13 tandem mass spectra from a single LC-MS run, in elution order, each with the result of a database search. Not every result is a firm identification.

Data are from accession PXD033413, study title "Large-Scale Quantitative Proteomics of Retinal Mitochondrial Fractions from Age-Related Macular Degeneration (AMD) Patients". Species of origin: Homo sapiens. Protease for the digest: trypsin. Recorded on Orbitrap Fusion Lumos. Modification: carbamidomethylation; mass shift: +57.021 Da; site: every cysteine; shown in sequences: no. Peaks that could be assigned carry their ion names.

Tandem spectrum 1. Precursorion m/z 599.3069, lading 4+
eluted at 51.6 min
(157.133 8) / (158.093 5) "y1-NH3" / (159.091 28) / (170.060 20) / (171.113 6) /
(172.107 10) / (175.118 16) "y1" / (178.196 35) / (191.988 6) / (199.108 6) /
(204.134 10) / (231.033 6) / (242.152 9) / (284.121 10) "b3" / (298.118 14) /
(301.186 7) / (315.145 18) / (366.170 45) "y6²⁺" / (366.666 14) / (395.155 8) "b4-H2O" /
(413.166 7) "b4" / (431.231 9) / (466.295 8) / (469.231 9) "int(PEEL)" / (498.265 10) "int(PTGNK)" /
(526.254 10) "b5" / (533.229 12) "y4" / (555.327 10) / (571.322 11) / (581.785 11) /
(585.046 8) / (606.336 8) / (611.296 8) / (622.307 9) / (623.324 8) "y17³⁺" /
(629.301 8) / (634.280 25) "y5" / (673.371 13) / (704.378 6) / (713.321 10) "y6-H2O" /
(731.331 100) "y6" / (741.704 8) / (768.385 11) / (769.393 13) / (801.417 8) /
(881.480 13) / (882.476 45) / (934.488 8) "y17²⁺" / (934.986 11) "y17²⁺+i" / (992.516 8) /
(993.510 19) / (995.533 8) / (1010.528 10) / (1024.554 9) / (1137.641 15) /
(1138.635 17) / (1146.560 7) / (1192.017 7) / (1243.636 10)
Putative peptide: GPEELPTGNKKPPGFLPTNEDR at M+1
Confidence: 0.90
PTMs: none | Explained intensity: 36% | From protein: Sodium/iodide cotransporter (SLC5A5, Q92911) | Order taken from the database: G1-E3, P6-L16, N19-D21

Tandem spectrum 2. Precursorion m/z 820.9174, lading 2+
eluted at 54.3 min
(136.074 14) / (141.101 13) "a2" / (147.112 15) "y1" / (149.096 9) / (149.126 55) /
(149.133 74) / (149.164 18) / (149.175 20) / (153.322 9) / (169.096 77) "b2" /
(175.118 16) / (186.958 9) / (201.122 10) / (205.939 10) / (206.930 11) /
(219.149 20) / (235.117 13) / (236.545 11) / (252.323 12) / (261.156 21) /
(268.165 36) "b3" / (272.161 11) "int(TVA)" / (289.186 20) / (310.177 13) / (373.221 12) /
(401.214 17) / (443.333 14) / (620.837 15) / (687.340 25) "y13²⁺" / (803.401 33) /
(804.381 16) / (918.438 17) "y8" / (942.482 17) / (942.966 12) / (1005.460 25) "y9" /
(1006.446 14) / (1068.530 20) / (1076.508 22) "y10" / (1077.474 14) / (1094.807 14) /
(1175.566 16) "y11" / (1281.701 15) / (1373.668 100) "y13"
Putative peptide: PAVPTVASSTDMLHSK
Confidence: 0.90
PTMs: none | Precursor error: -2.3 ppm | Explained intensity: 38% | From protein: Cytoskeleton-associated protein 5 (CKAP5, Q14008) | Order taken from the database: P1-A2, P4-T5, S9-S15

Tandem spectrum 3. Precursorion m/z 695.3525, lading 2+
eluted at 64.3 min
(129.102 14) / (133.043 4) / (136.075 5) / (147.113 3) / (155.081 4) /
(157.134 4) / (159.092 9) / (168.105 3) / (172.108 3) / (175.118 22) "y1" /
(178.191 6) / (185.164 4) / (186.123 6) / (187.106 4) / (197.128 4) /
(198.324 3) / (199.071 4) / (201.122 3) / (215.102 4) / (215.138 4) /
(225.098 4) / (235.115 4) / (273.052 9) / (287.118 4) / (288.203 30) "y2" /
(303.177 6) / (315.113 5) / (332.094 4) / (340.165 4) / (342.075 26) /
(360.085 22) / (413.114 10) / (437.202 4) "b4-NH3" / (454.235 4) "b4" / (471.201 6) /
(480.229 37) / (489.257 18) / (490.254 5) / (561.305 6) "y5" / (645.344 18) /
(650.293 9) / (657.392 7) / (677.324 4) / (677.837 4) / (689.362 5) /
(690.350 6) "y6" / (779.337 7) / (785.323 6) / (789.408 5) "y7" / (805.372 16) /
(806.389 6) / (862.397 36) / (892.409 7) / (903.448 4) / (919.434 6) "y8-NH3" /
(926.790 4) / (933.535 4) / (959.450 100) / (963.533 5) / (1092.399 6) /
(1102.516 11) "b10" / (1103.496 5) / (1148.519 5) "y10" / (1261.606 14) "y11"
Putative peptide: KLD[Dehydrated]DFVETGDIR
Confidence: 0.45
Runners-up: KLDD[Dehydrated]FVETGDIR - 0.45
From protein: Lysosome membrane protein 2 (SCARB2, Q14108)

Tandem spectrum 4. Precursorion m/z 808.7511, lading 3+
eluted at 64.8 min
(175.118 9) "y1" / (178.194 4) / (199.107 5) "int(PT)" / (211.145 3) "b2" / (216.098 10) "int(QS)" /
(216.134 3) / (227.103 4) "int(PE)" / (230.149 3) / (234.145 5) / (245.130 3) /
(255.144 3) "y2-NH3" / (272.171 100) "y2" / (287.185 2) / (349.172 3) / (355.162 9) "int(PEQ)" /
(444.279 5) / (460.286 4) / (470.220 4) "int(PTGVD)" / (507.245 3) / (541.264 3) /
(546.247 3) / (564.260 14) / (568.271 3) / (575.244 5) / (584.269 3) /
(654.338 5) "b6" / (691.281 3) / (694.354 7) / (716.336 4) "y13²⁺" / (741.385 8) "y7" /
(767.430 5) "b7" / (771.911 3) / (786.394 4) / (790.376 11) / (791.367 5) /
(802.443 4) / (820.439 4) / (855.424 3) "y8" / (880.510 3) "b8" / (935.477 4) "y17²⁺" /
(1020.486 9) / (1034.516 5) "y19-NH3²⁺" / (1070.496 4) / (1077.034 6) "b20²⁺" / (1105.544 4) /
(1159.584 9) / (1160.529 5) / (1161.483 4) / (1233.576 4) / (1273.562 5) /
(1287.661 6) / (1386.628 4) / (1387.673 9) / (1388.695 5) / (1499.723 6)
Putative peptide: IPEQSVLLLHACAHNPTGVDPR
Confidence: 0.90
PTMs: only the fixed ones | Precursor error: -2.7 ppm | Explained intensity: 52% | From protein: Aspartate aminotransferase, mitochondrial (GOT2, P00505) | Order taken from the database: I1-P2, E3-S5, H10-H14, P16-D20

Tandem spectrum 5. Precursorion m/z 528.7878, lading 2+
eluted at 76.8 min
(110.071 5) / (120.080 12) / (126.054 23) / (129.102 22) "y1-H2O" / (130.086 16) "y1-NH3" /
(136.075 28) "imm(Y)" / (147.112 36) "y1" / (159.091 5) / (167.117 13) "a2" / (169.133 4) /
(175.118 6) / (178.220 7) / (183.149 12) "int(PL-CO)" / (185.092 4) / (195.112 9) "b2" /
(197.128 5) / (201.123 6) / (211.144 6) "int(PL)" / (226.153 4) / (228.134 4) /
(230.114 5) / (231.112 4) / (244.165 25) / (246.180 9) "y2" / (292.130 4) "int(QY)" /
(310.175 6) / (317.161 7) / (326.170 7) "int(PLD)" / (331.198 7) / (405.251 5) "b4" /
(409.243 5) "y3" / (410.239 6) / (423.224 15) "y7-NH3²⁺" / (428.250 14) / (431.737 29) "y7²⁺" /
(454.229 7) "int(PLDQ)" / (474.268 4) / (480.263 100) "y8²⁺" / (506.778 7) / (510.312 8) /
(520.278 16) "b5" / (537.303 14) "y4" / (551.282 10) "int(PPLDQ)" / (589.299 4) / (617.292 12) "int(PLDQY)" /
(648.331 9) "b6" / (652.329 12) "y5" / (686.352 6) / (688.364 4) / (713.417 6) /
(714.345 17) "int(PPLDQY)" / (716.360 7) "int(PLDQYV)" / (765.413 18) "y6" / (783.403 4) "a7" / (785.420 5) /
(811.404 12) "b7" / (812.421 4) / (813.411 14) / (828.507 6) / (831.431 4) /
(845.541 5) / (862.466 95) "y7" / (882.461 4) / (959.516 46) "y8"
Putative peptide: PPPLDQYVK
Confidence: 0.99
PTMs: none | Precursor error: -3.9 ppm | Explained intensity: 71% | From protein: Putative lipid scramblase CLPTM1 (CLPTM1, O96005) | Order taken from the database: none

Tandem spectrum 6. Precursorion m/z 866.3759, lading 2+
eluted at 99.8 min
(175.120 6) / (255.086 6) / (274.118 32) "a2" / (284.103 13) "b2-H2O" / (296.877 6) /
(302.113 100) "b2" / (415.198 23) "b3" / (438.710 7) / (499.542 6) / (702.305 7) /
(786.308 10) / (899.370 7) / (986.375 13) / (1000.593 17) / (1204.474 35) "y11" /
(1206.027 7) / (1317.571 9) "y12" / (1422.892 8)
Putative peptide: DWILPSDYDHAEAEA
Confidence: 0.60
Runners-up: anything else - 0.40

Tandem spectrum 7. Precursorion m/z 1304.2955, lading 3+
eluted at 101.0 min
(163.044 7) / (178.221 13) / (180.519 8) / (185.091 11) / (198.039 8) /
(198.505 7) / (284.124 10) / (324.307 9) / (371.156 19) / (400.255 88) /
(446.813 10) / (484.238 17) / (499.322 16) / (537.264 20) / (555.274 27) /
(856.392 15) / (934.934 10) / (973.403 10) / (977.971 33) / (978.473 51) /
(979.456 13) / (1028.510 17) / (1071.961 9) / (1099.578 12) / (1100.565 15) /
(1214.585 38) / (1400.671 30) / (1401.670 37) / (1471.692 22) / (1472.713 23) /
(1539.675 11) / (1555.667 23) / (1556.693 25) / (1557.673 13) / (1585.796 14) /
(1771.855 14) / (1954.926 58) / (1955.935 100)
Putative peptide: not identified

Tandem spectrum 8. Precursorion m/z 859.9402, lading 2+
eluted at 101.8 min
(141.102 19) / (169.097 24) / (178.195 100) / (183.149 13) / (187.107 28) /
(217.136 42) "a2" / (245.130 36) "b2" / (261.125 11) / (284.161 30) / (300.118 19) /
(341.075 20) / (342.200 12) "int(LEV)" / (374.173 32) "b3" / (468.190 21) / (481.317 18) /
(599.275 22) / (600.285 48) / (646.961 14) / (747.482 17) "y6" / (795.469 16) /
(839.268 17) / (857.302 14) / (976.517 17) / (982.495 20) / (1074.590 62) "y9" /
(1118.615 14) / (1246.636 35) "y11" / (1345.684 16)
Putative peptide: MLEVGDPDDLAFLRK
Confidence: 0.90
PTMs: none | Precursor error: -2.9 ppm | Explained intensity: 32% | From protein: Mannosyl-oligosaccharide glucosidase (MOGS, Q13724) | Order taken from the database: M1-L2, G5-D6, P7-D9, L10-K15

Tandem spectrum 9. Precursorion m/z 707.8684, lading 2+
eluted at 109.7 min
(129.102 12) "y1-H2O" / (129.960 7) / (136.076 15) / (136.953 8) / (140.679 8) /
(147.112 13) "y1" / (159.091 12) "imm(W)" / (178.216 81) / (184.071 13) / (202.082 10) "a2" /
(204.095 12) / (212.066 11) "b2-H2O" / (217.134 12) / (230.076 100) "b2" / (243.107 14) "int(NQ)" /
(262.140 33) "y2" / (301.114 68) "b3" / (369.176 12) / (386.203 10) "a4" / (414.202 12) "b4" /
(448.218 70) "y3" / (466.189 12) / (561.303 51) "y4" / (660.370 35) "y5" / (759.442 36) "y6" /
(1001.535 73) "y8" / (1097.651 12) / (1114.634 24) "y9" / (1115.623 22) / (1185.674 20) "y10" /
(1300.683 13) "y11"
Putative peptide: NN[Deamidated]ALNQVVLWDK
Confidence: 0.60
Runners-up: N[Deamidated]NALNQVVLWDK - 0.40
From protein: Signal peptidase complex subunit 3 (SPCS3, P61009)

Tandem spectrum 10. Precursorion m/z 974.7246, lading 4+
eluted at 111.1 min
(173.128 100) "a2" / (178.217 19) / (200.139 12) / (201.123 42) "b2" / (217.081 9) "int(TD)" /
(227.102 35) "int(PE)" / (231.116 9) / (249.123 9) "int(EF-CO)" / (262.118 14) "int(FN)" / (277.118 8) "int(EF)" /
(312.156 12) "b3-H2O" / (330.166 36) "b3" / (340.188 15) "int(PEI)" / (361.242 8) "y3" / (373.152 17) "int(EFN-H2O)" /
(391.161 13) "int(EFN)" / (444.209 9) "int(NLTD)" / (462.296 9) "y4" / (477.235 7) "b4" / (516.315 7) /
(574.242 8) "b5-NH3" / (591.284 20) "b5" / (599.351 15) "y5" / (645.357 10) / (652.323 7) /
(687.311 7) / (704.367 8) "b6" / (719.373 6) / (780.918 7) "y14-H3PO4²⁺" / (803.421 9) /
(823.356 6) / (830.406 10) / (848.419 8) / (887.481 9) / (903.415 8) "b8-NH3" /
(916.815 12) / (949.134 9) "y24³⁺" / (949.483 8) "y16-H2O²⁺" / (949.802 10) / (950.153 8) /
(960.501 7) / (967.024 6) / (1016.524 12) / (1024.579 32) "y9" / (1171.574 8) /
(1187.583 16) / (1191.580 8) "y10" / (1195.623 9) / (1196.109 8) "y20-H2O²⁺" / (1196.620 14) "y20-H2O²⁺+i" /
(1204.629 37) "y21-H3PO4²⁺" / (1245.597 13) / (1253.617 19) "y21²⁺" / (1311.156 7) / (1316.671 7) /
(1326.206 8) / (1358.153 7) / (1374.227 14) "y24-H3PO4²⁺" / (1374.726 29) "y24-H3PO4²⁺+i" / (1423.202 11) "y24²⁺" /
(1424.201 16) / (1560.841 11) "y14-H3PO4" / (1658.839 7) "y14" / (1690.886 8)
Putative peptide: TVEFNLTDMPEIPENHLKEPLEQS[Phospho]PTNIHTTLK
Confidence: 0.90
PTMs: phosphorylation on S24 | Precursor error: -1.5 ppm | Explained intensity: 69% | From protein: Bestrophin-1 (BEST1, O76090) | Order taken from the database: T1-V2, T7-M9, P10-I12, P13-E19, P20-Q23, P25-I28, T31-K33

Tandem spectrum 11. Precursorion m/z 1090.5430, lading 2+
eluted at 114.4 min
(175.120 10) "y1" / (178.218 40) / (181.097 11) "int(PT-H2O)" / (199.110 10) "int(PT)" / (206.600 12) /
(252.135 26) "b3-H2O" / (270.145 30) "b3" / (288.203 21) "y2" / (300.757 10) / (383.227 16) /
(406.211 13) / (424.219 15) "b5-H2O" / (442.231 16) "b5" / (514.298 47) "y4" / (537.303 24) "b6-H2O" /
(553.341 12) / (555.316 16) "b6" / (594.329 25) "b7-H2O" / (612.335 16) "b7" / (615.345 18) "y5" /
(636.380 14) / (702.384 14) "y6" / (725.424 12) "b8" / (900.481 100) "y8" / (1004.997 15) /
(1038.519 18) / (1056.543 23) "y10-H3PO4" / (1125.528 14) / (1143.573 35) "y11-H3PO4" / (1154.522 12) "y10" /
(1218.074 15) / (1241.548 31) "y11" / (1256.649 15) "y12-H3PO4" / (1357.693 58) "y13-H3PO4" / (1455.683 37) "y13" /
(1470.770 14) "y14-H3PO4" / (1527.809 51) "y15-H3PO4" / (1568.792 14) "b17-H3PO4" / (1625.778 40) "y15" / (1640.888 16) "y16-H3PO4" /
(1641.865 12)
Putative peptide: TAPTALGITLSSS[Phospho]PTSTPELR
Confidence: 0.85
Runners-up: TAPTALGITLSS[Phospho]SPTSTPELR - 0.10
PTMs: phosphorylation on S13 | Precursor error: -2.7 ppm | Explained intensity: 80% | From protein: Multiple PDZ domain protein (MPDZ, O75970) | Order taken from the database: T1-P3, T4-A5, T9-L10, S12-S13, P14-T15, P18-E19

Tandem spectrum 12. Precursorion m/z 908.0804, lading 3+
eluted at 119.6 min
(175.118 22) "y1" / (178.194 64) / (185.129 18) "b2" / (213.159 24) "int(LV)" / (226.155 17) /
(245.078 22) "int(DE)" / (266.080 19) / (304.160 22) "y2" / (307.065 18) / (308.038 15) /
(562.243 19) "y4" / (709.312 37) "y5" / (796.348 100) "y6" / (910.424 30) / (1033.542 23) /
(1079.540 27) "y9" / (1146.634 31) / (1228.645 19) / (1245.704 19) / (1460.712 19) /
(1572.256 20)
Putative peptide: ALVADEPEDLDTEDEGLISFEEER at M+1
Confidence: 0.90
PTMs: none | Explained intensity: 50% | From protein: ATP-binding cassette sub-family A member 2 (ABCA2, Q9BZC7) | Order taken from the database: A1-L2, V3-E15, G16-I18

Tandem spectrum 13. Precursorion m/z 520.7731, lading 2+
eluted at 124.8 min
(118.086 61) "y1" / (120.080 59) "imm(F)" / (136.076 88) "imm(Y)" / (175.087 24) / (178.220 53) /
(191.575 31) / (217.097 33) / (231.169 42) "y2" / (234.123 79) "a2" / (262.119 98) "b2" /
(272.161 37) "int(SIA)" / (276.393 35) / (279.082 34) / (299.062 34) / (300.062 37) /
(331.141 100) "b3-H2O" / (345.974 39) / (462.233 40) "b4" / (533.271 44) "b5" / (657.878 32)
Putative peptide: NFSIAYNIV
Confidence: 0.99
PTMs: none | Precursor error: -2.1 ppm | Explained intensity: 65% | From protein: Retinoid isomerohydrolase (RPE65, Q16518) | Order taken from the database: N1-F2, S3-I4, Y6-N7